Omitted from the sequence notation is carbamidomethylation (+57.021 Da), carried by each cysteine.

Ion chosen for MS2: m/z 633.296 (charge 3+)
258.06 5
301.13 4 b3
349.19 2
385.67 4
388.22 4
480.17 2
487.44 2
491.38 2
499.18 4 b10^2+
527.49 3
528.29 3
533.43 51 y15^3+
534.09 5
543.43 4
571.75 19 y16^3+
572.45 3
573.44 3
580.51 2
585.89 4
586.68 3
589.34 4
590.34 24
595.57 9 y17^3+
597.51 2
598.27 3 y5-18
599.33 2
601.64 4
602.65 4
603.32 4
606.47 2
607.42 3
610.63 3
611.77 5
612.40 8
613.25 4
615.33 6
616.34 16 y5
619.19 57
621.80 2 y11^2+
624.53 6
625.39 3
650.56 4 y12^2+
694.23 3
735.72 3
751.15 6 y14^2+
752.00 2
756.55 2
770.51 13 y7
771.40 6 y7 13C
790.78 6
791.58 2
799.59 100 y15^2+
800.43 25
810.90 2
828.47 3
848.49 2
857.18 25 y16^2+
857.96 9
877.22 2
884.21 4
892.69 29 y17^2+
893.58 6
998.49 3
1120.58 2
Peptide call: (+43.01)-AADPNSGGRQMPGHFGQK [fairly high, 85%]
Molecular formula: C78H120N28O26S
Theoretical neutral mass: 1896.8649 Da
Bonds covered: 9 of 17
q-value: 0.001
From protein: 2-oxoisovalerate dehydrogenase subunit alpha (bfmBAA, P37940)
Observed mass: 1896.866 Da

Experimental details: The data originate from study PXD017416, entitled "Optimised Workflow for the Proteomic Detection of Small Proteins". The biological source of the sample is Bacillus subtilis subsp. subtilis str. 168. Conditions of this sample: strain: 168 trp+; material: cells; extract: Lys-C digest; method: LTQ Orbitrap Elite, CID. Dissociation method: CID. MS2 resolution: low (0.5 m/z tolerance).